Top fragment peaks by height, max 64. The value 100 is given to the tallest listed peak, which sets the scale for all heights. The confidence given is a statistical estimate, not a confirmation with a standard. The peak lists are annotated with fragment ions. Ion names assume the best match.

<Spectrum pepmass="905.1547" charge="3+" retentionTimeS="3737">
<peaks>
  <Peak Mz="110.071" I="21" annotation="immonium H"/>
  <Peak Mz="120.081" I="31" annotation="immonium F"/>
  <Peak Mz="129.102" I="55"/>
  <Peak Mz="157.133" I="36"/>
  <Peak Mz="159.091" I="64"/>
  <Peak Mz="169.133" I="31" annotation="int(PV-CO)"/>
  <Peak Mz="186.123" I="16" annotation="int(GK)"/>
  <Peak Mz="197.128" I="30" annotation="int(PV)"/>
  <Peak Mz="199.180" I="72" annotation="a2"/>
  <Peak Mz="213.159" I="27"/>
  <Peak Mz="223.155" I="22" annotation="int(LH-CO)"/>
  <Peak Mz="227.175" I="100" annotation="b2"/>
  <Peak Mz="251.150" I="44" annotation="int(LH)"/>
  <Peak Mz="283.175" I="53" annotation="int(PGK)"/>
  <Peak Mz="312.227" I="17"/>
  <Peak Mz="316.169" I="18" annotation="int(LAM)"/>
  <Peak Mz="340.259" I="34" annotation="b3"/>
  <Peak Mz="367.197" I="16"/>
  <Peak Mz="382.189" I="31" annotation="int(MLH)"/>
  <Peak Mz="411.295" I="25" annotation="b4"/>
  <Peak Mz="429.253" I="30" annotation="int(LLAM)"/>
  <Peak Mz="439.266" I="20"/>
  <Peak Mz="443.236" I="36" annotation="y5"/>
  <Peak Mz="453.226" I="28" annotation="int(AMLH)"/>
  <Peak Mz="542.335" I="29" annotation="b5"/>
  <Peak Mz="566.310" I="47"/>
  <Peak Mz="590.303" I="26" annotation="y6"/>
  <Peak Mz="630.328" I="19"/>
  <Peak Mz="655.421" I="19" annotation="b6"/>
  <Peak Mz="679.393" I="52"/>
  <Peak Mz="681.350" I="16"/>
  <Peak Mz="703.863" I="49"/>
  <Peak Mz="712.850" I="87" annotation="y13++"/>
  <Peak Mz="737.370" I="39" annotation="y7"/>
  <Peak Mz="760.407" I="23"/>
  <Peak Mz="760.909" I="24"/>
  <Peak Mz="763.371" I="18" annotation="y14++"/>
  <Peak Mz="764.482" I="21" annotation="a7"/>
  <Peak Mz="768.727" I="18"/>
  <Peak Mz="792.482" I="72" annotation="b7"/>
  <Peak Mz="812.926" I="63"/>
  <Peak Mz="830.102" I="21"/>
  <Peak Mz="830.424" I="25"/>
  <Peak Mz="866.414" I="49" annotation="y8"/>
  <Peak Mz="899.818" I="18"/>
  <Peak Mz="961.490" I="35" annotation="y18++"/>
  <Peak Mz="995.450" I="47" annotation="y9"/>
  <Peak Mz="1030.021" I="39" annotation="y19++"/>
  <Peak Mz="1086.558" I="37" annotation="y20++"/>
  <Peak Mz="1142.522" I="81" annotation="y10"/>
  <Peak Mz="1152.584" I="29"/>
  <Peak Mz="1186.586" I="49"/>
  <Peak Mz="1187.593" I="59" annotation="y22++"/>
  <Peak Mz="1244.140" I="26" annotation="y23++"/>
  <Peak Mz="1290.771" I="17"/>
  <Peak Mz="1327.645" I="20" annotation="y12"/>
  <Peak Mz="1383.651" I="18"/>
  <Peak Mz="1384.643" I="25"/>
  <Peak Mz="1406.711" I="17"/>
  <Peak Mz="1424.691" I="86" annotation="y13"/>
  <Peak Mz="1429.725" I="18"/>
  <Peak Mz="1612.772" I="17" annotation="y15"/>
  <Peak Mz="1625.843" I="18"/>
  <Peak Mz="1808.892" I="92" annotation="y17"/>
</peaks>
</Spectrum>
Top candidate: LLLAMLHIPVSTPGKFEEFFGPGGR (prob. 99%)
Formula: C128H197N31O32S | Theoretical neutral mass: 2712.4462 Da | Mass error: -1.4 ppm | Matched intensity: 66% | Bonds covered: 17 of 24 | Precursor neutral mass: 2712.442 Da

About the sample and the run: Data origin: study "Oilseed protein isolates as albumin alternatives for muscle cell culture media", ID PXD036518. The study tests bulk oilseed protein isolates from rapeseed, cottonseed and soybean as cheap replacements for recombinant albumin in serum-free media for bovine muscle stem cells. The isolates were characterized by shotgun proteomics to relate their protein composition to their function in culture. Recorded for this sample: organism: Glycine max; material: soybean protein isolate; extract: alkaline extraction, acid precipitation, soluble at pH 7.2, ultrafiltration 3 kDa. Peptides were produced with trypsin as the protease. Instrument: Orbitrap Exploris 480 (fragmentation by HCD).